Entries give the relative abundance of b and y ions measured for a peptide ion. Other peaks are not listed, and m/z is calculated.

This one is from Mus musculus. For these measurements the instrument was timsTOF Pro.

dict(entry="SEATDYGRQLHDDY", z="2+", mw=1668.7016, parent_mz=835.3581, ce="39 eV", mz=[389.167, 504.194, 549.194, 790.337, 1003.459, 1008.438], rel=[35, 57, 79, 100, 29, 59], annotation=["b4", "b5", "y4", "y6", "y8", "b9"])

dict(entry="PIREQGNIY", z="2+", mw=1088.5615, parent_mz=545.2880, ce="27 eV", mz=[295.165, 367.245, 409.208, 466.230, 496.288, 594.288, 624.346, 681.368, 795.411, 879.432, 908.495, 992.516], rel=[14, 13, 5, 6, 17, 12, 17, 22, 100, 16, 38, 7], annotation=["y2", "b3", "y3", "y4", "b4", "y5", "b5", "b6", "b7", "y7", "b8", "y8"])

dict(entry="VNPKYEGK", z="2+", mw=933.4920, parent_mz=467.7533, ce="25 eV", mz=[333.177, 439.266, 496.240, 602.330, 624.335, 721.388, 731.372, 788.394, 835.431], rel=[31, 44, 13, 20, 46, 100, 12, 22, 17], annotation=["y3", "b4", "y4", "b5", "y5", "y6", "b6", "b7", "y7"])

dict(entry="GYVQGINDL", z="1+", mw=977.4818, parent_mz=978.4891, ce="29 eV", mz=[320.160, 448.219, 505.241, 531.277, 618.325, 659.336, 732.367, 758.404, 847.394], rel=[46, 48, 66, 57, 100, 69, 71, 56, 46], annotation=["b3", "b4", "b5", "y5", "b6", "y6", "b7", "y7", "b8"])

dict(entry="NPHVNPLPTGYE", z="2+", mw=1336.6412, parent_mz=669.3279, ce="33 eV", mz=[311.124, 349.162, 368.145, 448.230, 469.193, 562.273, 566.246, 659.326, 679.330, 772.410, 776.383, 890.425, 970.510, 1027.532], rel=[21, 15, 39, 7, 23, 21, 100, 14, 4, 87, 47, 8, 31, 24], annotation=["y2", "b3", "y3", "b4", "y4", "b5", "y5", "b6", "y6", "b7", "y7", "y8", "b9", "b10"])

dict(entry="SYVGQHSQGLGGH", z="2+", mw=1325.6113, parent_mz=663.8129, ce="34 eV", mz=[350.171, 407.193, 440.225, 535.251, 568.284, 655.316, 672.310, 792.375, 944.422, 977.455, 1057.506, 1076.523], rel=[73, 55, 42, 10, 44, 100, 10, 93, 89, 77, 29, 88], annotation=["b3", "b4", "y5", "b5", "y6", "y7", "b6", "y8", "b9", "y10", "b10", "y11"])

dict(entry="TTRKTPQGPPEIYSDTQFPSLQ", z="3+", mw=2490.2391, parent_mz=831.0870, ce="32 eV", mz=[347.193, 407.233, 435.743, 444.245, 487.299, 591.314, 653.859, 719.372, 778.907, 836.420, 950.974, 1022.479, 1024.508], rel=[16, 40, 73, 65, 42, 79, 28, 42, 60, 37, 59, 16, 100], annotation=["y3", "b7^2", "b8^2", "y4", "b4", "y5", "b12^2", "y6", "b14^2", "b15^2", "b17^2", "y9", "b18^2"])

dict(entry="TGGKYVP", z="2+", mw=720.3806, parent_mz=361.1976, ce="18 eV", mz=[344.193, 506.297, 507.256, 563.319, 606.325, 620.340], rel=[29, 61, 59, 28, 100, 63], annotation=["b4", "y4", "b5", "y5", "b6", "y6"])